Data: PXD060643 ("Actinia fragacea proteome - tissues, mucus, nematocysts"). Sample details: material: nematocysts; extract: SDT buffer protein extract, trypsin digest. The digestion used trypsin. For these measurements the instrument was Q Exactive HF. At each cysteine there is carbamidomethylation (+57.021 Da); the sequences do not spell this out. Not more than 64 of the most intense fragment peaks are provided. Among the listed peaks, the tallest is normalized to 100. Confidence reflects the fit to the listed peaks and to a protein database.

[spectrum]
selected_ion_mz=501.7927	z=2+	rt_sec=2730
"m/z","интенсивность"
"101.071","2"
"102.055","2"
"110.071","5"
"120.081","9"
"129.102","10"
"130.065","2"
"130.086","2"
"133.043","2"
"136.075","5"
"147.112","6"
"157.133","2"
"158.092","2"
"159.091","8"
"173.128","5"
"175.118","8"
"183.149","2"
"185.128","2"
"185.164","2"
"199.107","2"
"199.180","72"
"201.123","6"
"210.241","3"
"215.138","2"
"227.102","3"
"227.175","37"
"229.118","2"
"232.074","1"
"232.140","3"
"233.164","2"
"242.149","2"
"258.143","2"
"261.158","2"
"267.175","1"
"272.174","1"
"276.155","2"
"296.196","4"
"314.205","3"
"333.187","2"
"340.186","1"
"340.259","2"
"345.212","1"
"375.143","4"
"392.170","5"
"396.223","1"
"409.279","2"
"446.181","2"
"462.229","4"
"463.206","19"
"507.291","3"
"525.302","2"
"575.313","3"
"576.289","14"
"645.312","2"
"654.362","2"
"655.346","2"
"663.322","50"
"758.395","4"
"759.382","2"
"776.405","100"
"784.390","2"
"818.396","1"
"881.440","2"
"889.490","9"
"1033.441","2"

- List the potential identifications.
  IILSLACGR [99%]

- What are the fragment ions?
  175.118 -> y1; 232.140 -> y2; 392.170 -> y3; 463.206 -> y4; 576.289 -> y5; 663.322 -> y6; 776.405 -> y7; 889.490 -> y8; 227.175 -> b2; 340.259 -> b3; 158.092 -> y1-NH3; 375.143 -> y3-NH3; 446.181 -> y4-NH3; 645.312 -> y6-H2O; 758.395 -> y7-H2O; 759.382 -> y7-NH3; 409.279 -> b4-H2O; 199.180 -> a2; 157.133 -> internal LA-CO; 173.128 -> internal LS-CO; 185.128 -> internal LA; 201.123 -> internal LS; 232.074 -> internal AC; 296.196 -> internal ILS-H2O; 314.205 -> internal ILS; 133.043 -> imm(C(cam))